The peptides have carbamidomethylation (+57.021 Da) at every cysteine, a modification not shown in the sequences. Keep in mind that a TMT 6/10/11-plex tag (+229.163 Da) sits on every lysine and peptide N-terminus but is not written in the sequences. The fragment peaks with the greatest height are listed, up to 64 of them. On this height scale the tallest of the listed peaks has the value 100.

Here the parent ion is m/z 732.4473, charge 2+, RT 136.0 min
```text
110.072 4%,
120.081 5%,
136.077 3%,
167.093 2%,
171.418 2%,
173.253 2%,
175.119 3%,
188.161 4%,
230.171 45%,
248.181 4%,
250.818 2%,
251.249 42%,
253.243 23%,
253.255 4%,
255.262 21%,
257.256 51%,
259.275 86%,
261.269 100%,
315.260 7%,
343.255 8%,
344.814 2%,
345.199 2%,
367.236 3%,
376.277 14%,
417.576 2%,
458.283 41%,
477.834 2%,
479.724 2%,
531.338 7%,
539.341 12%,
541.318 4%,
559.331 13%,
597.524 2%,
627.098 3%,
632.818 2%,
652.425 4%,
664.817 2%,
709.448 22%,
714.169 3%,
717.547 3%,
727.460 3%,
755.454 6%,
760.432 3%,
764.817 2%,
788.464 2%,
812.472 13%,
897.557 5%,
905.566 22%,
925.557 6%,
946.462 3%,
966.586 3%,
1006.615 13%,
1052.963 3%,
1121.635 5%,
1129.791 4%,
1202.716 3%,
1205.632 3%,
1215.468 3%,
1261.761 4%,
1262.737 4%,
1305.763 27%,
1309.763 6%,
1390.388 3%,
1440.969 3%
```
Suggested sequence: IDTPVGLYK, favoured, 75% or LDTPVGLYK, outside chance, 25%
Fragment ions for the first candidate: 230.171 = cleaved tag; 458.283 = b(2); 709.448 = y(4); 905.566 = y(6); 376.277 = y(1); 559.331 = b(3); 812.472 = b(6); 1006.615 = y(7); 539.341 = y(2); 343.255 = b(1); 531.338 = a(3); 315.260 = a(1); 755.454 = b(5); 925.557 = b(7); 897.557 = a(7); 1121.635 = y(8); 652.425 = y(3); 541.318 = b(3)-H2O; 727.460 = a(5); 367.236 = PVGL internal; 136.077 = Imm-Y

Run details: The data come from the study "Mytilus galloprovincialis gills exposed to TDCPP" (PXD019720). organism=Mytilus galloprovincialis. Sample details: run type: fraction series; material: gills; mixed conditions: control, solvent control (acetone) and TDCPP 10 µg/L at 7 and 28 days; extract: high pH reversed-phase peptide fraction; fraction: fraction 6. Cleavage enzyme: trypsin. The instrument used was LTQ Orbitrap Elite.